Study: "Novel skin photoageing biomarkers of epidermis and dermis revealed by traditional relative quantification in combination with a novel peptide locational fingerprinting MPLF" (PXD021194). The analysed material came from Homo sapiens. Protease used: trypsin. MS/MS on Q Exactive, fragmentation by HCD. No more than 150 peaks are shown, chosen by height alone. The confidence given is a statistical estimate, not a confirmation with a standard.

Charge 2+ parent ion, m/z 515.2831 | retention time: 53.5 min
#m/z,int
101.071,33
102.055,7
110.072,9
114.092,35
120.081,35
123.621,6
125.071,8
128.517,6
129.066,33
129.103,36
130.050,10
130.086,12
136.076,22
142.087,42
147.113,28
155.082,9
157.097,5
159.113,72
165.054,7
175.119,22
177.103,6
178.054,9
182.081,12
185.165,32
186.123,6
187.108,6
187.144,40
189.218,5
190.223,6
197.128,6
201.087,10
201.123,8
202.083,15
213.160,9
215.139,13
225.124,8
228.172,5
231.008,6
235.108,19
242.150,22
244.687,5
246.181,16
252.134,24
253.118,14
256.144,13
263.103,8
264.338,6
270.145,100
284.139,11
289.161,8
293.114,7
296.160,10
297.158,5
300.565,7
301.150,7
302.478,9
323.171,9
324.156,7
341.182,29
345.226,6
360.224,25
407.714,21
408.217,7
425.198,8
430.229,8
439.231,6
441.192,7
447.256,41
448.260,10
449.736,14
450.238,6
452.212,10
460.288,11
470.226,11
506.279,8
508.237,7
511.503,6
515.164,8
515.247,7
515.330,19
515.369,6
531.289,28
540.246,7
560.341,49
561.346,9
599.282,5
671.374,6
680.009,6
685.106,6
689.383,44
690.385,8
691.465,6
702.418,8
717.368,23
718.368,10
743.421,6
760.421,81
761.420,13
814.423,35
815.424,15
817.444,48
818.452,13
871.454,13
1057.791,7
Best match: [+27.9949]-LQAEISNVK
ID confidence: fairly confident
Runners-up: -
Modifications: formylation on the N-terminus
Calculated monoisotopic mass: 1028.5502 Da
Precursor error: +1.4 ppm
Share of listed intensity explained: 48%
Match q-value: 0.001
Protein: Keratin, type II cytoskeletal 1b (KRT77, Q7Z794)
Location: 392-400
Peak identities: 101.071 [Q immonium], 102.055 [E immonium], 114.092 [a1], 129.103 [y1-H2O], 130.086 [y1-NH3], 142.087 [b1], 147.113 [y1], 201.087 [internal AE], 201.123 [internal IS], 202.083 [internal SN], 228.172 [y2-H2O], 242.150 [a2], 246.181 [y2], 252.134 [b2-H2O], 253.118 [b2-NH3], 270.145 [b2], 301.150 [internal SNV], 323.171 [b3-H2O], 324.156 [b3-NH3], 341.182 [b3], 360.224 [y3], 430.229 [y4-NH3], 447.256 [y4], 448.260 [y4 iso1], 452.212 [b4-H2O], 470.226 [b4], 506.279 [prec-H2O(2+)], 560.341 [y5], 561.346 [y5 iso1], 671.374 [y6-H2O], 689.383 [y6], 690.385 [y6 iso1], 760.421 [y7], 761.420 [y7 iso1], 871.454 [y8-NH3]